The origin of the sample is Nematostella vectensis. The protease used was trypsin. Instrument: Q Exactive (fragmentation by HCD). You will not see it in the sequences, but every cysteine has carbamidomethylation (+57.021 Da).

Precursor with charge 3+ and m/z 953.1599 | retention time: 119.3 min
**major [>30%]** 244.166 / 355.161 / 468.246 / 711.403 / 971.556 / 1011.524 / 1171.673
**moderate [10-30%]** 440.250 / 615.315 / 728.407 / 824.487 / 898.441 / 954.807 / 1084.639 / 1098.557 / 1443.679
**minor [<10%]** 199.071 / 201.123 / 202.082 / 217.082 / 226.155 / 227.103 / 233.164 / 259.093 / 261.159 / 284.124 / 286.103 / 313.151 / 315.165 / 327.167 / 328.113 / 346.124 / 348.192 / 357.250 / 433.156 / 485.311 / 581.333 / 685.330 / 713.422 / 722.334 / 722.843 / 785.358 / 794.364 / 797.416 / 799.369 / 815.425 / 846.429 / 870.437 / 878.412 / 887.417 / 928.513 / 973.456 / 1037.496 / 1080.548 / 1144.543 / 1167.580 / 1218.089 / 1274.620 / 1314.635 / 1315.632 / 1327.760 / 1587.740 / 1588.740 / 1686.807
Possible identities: {"GIFTHEGGVLSSEESGVSIFIPEGAIPK": "99%"}
Elemental formula: C129H201N31O42
Monoisotopic mass: 2856.4545 Da
Precursor mass error: +1.2 ppm
Cleavages seen: 17 of 27
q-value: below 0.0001
Order not fixed by the main ion series: G1-E6, S12-E13, P22-E23, G24-A25, P27-K28
Peaks accounted for:
mz,ion
711.40,y7
971.56,y9
468.25,internal-PEGAI
1171.67,y11
244.17,y2
1011.52,b10
355.16,internal-PEGA
824.49,y8
898.44,b9
1084.64,y10
1098.56,b11
1443.68,b14
785.36,b16-H2O++
346.12,internal-SEE
878.41,b18-H2O++
357.25,y3
284.12,internal-PEG
685.33,b6
799.37,b8
1315.63,b13 isotope
1080.55,b11-H2O
485.31,y5
433.16,internal-SSEE
217.08,internal-SE
348.19,internal-SIF
1314.64,b13
227.10,internal-PE
259.09,internal-EE
1588.74,b16 isotope
201.12,internal-LS
1327.76,y13
1587.74,b16
261.16,internal-IF
794.36,b16++
226.16,y2-H2O
328.11,internal-SEE-H2O
1167.58,b12-H2O
1686.81,b17
887.42,b18++
233.16,internal-IF-CO
199.07,internal-SE-H2O
722.33,b14++